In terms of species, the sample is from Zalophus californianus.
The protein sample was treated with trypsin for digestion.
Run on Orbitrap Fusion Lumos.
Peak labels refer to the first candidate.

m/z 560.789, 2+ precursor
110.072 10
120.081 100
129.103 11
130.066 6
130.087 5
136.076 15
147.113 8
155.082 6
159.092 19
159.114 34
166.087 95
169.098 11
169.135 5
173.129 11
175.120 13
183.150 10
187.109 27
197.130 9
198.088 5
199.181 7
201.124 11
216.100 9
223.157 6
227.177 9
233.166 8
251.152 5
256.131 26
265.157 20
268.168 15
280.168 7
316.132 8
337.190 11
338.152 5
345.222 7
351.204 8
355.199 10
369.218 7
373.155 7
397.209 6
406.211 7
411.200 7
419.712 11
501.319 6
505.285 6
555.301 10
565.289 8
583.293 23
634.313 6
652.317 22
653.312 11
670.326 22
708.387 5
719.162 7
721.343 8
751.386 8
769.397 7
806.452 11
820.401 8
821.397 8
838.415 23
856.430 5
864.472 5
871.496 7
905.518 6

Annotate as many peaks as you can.
120.081 = immonium F | 166.087 = y1 | 159.114 = int SV-CO | 187.109 = int SV | 838.415 = b8-H2O | 583.293 = b5 | 652.317 = b6-H2O | 670.326 = b6 | 265.157 = y2 | 159.092 = immonium W | 268.168 = int GPL | 201.124 = int LS | 169.098 = int SV-H2O | 173.129 = int LS-CO | 555.301 = a5 | 355.199 = int GPLS | 751.386 = b7-H2O | 316.132 = b2 | 769.397 = b7 | 373.155 = b3 | 155.082 = int GP | 856.430 = b8

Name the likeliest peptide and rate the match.
WEGPLSVSVF, very strong